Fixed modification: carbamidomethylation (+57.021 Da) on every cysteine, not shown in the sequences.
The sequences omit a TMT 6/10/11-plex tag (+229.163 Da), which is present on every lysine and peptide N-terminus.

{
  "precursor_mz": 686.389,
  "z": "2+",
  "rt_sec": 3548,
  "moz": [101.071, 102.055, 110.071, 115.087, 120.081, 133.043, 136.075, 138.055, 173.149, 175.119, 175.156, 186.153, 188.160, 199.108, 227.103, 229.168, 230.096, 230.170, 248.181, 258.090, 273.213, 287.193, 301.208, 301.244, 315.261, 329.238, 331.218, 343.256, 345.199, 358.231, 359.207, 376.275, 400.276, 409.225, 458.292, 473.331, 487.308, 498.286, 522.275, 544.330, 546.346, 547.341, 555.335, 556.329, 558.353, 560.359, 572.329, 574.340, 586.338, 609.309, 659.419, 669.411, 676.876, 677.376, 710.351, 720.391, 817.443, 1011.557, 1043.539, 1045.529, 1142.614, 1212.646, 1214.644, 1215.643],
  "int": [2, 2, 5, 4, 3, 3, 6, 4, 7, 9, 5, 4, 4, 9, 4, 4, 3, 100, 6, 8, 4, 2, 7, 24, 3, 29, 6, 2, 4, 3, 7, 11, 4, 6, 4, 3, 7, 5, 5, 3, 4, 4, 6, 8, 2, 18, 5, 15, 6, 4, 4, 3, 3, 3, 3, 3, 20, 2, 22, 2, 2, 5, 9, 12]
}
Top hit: VPEPCPSK (95%)
Mods: only the fixed ones
Chemical formula: C55[13C]8H104N12[15N]2O17S
Matched intensity: 50%
Bond coverage: 5 of 7
Protein match: Uncharacterized protein (F7DIE1)
Location: 56-63
Order taken from the database: P2-E3, P6-S7
Fragment matches: whole tag = 230.170, b1 = 329.238, a1 = 301.244, y7 = 1043.539, y5 = 817.443, y3 = 560.359, y1 = 376.275, y5(2+) = 409.225, b3 = 555.335, y7(2+) = 522.275, immonium C(cam) = 133.043, y4 = 720.391, immonium E = 102.055

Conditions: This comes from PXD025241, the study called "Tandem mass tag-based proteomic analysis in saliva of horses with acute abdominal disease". Sample species: Equus caballus. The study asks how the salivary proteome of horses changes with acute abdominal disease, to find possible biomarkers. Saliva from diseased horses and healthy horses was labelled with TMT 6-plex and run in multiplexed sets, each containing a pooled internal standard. Conditions of this sample: material: saliva; mixed conditions: acute abdominal disease and healthy horses with pooled internal standard. Protease for the digest: trypsin. Measured on Q Exactive Plus.